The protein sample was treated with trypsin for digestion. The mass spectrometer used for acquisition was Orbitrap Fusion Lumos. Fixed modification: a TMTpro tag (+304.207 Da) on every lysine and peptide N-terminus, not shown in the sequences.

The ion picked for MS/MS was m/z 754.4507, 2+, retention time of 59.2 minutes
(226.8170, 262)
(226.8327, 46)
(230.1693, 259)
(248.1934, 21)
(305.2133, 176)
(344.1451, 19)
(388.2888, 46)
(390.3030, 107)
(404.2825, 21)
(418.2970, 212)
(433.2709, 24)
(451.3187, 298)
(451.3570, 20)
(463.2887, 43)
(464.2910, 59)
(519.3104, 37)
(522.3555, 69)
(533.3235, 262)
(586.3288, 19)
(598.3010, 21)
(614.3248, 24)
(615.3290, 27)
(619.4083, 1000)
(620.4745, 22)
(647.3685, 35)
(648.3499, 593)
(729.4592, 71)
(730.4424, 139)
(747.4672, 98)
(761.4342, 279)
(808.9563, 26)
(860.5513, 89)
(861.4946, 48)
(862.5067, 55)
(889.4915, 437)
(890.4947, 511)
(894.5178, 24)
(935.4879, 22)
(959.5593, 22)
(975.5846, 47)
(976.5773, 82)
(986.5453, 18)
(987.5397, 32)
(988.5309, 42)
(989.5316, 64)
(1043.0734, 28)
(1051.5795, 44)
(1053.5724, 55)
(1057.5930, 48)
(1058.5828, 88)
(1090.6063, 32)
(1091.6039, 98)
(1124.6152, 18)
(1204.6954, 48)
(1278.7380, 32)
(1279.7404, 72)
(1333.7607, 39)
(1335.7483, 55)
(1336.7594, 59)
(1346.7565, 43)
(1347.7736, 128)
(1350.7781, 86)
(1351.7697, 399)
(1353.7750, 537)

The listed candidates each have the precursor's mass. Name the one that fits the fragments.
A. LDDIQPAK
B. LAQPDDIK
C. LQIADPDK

LDDIQPAK (A). Match counts for b and y ions: 13 for A, 4 for B and 4 for C.

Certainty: 0.99
Fragment annotation:
| m/z | ion |
|---|---|
| 619.4083 | y3 |
| 648.3499 | b3 |
| 889.4915 | b5 |
| 451.3187 | y1 |
| 761.4342 | b4 |
| 533.3235 | b2 |
| 418.2970 | b1 |
| 305.2133 | intact tag |
| 730.4424 | y4-NH3 |
| 390.3030 | a1 |
| 747.4672 | y4 |
| 860.5513 | y5 |
| 729.4592 | y4-H2O |
| 522.3555 | y2 |
| 861.4946 | a5 |
| 975.5846 | y6 |
| 1090.6063 | y7 |
| 344.1451 | DDI internal |
| 986.5453 | b6 |